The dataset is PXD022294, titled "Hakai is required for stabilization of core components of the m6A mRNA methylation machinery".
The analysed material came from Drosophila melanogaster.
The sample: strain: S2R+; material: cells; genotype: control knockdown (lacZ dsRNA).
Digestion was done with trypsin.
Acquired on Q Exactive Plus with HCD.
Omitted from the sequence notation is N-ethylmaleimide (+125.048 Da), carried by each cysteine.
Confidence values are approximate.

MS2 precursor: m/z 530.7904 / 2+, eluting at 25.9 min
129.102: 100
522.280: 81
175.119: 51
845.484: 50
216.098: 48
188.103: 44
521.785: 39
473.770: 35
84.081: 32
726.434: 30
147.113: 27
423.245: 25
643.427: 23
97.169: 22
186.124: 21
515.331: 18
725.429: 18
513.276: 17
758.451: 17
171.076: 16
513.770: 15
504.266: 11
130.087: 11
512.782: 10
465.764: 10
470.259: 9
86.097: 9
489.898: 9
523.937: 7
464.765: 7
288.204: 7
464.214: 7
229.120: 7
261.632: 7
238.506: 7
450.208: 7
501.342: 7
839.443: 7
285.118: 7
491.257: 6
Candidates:
1. NTSDKNIIR, 0.99
Modified residues: none
Monoisotopic mass: 1059.5673 Da
Matched intensity: 56%
Backbone bonds with an ion: 7 of 8
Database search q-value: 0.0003
Protein match: Protein unc-13 homolog 4B (stac, Q9VBY8)
Observed mass: 1059.566 Da
What each peak is:
* 175.119 = y1 +R
* 288.204 = y2 +I
* 515.331 = y4 +NI
* 643.427 = y5 +K
* 758.451 = y6 +D
* 845.484 = y7 +S
* 423.245 = y7++
* 473.770 = y8++ +T
* 216.098 = b2 +NT
* 464.765 = y8-H2O++
* 285.118 = b3-H2O
* 188.103 = a2
* 521.785 = precursor-H2O++
* 522.280 = precursor-NH3++
* 84.081 = imm K-NH3
* 86.097 = imm L/I